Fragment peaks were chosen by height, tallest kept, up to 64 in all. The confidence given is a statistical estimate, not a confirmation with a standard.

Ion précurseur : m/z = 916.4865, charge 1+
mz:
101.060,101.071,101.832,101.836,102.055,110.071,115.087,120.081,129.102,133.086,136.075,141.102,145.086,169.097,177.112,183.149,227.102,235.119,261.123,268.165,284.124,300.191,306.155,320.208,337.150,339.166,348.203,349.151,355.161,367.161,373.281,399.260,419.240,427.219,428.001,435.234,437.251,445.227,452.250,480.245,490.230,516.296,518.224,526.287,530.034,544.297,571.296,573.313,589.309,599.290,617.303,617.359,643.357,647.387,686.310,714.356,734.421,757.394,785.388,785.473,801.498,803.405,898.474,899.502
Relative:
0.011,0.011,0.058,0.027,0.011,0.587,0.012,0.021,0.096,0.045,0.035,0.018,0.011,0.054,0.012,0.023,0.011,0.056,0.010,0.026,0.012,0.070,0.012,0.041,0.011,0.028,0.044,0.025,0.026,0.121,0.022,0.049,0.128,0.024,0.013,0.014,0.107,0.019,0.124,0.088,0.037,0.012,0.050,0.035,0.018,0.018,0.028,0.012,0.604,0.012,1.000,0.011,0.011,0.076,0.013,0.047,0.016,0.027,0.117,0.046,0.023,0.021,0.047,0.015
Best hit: (-17.03)-QASPLHPAL
How sure: confident
Next best: none close
Modified residues: cyclisation to pyroglutamate on the N-terminus; Elemental formula: C42H65N11O12; Mass error: -2.4 ppm; Protein match: Glycosylated lysosomal membrane protein (GLMP, Q8WWB7); Order taken from the database: Q1-A2
Marked peaks:
| m/z | ion |
|---|---|
| 101.071 | imm Q |
| 110.071 | imm H |
| 141.102 | int. PA-CO |
| 169.097 | int. PA |
| 235.119 | int. HP |
| 300.191 | y3 |
| 306.155 | int. HPA |
| 339.166 | a4 |
| 348.203 | int. PLH |
| 349.151 | b4-H2O |
| 367.161 | b4 |
| 419.240 | y4-H2O |
| 435.234 | int. SPLH |
| 437.251 | y4 |
| 452.250 | a5 |
| 480.245 | b5 |
| 516.296 | int. PLHPA |
| 589.309 | a6 |
| 599.290 | b6-H2O |
| 617.303 | b6 |
| 647.387 | y6 |
| 714.356 | b7 |
| 734.421 | y7 |
| 757.394 | a8 |
| 785.388 | b8 |
| 898.474 | p-H2O |

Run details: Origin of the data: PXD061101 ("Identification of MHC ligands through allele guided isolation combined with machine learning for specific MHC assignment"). organism=Homo sapiens. Measurement was carried out with no protease digestion. The fragmentation method was HCD, and the measurements were made on Q Exactive.